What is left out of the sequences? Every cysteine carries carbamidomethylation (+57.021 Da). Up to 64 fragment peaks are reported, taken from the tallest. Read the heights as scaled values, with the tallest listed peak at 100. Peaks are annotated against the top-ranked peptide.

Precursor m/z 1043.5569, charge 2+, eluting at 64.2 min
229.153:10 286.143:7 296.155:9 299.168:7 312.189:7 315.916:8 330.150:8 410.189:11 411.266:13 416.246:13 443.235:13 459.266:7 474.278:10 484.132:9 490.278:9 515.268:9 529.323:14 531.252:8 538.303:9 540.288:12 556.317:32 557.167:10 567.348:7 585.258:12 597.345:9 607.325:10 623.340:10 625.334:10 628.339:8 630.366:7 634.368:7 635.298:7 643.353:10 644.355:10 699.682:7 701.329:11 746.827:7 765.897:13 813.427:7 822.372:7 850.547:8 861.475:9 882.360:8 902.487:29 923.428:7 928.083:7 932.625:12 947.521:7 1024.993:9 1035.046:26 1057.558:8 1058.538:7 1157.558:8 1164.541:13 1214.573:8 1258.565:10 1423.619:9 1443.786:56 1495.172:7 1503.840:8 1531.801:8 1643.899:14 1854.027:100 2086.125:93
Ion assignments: 1443.786 [y13] | 765.897 [y14++] | 1643.899 [y15] | 1854.027 [y17] | 330.150 [b3] | 443.235 [b4] | 556.317 [b5] | 643.353 [b6] | 538.303 [b5-H2O] | 625.334 [b6-H2O] | 1035.046 [parent-NH3++] | 2086.125 [parent] | 411.266 [internal-PILS]
Assignment: TMPILSPGNTQTLTELELK (90%)
Error: -1.7 ppm
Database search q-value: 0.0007
Source protein: Nuclear pore complex protein Nup85 (NUP85, Q9BW27)
Precursor neutral mass: 2085.099 Da
Stretches of unproven order: T1-M2, P7-K19

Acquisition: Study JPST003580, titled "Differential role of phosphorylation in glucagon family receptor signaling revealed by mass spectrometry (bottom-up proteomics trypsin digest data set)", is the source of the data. Sampled organism(s): Homo sapiens. Conditions of this sample: strain: FreeStyle 293-F; material: cells; treatment: biotinylated GCGR agonist; dose: 1 µM; time: 10 min. Protease for the digest: trypsin.